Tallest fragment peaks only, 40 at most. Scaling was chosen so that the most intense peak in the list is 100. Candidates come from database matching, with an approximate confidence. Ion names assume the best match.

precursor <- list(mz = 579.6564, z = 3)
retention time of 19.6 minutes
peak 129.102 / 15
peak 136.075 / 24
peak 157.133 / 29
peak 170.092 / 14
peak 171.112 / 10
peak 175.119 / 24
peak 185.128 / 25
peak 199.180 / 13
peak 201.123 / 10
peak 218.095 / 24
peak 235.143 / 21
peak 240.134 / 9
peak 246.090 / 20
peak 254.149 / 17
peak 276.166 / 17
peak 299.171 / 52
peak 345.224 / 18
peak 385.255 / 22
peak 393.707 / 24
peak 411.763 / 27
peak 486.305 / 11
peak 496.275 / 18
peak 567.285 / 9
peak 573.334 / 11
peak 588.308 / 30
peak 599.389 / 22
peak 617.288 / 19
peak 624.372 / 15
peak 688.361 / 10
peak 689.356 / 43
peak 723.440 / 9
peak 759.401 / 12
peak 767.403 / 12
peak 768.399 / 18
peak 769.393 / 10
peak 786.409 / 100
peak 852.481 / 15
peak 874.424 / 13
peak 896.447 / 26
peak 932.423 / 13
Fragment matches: 786.409 is y7, 689.356 is y6, 588.308 is y5, 175.119 is y1, 393.707 is y7++, 496.275 is int(PGVLE), 768.399 is y7-H2O, 254.149 is int(PGV), 852.481 is b8, 201.123 is a2, 723.440 is b7
Plausible peptides:
1. VEKPGVLEVPTAENVR [highly likely]
Modified residues: none | Formula: C76H129N21O25 | Intensity explained: 37% | Order not shown by the fragments: V1-L7, A12-V15

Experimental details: Digest: trypsin. The spectra were recorded with HCD fragmentation.